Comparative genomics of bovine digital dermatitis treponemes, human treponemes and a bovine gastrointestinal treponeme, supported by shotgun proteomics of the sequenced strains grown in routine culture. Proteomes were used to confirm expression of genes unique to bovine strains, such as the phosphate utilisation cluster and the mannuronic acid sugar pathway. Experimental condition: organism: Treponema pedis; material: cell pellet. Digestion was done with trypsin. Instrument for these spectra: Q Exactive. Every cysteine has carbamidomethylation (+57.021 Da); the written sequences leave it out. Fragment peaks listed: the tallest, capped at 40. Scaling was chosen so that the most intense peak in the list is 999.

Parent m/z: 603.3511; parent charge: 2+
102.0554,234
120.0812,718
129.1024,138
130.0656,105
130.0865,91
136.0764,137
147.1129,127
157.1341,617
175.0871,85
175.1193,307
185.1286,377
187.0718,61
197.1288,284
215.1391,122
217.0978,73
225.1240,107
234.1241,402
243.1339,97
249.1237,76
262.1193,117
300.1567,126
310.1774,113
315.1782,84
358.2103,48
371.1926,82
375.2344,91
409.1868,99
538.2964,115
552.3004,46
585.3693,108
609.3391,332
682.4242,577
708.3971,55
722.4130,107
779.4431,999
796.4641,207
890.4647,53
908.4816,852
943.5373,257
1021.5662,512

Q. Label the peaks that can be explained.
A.
ion	m/z
imm. E	102.0554
imm. Y	136.0764
a_2+	157.1341
y_1+	175.1193
b_2+	185.1286
internal EG	187.0718
internal IE-CO	215.1391
internal IE-H2O	225.1240
internal IE	243.1339
internal IEG	300.1567
y_3-NH3+	358.2103
internal EGLA	371.1926
y_3+	375.2344
y_4+	538.2964
y_5+	609.3391
y_6+	722.4130
y_7+	779.4431
y_8-H2O+	890.4647
y_8+	908.4816
y_9+	1021.5662

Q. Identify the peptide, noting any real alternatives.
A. AIIEGLAYSLR (prob. 99%)

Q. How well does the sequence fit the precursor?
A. +5.0 ppm, based on a calculated m/z of 603.3481.

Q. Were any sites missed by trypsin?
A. No missed cleavages.

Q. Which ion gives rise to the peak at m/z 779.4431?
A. The ion y_7+ accounts for m/z 779.4431: the last 7 residues (GLAYSLR), charge 1+.

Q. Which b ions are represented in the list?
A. b2.